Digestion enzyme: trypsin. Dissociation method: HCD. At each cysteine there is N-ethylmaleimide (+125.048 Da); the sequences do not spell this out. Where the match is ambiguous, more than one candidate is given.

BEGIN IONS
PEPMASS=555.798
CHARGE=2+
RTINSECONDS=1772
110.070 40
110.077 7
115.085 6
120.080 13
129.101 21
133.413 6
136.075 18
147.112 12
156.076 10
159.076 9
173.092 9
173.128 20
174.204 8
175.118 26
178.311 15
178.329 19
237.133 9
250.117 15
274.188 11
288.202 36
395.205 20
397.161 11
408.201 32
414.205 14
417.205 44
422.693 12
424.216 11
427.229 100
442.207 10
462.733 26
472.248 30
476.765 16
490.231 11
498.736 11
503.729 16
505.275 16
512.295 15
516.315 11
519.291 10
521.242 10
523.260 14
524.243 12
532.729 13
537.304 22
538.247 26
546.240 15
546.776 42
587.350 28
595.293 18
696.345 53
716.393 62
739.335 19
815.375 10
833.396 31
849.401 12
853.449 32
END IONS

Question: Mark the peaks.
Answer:
175.118  y(1) +R
288.202  y(2) +L
516.315  y(4) +VE
587.350  y(5) +A
716.393  y(6) +E
853.449  y(7) +H
427.229  y(7)++
476.765  y(8)++ +V
505.275  y(9)++ +G
159.076  b(2) +TG
395.205  b(4) +VH
524.243  b(5) +E
595.293  b(6) +A
110.070  immonium H

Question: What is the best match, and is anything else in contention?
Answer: TGVHEAVELR
Conf.: confident, 99%

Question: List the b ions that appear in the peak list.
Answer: b2, b4, b5 and b6.

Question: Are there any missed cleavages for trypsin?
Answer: No.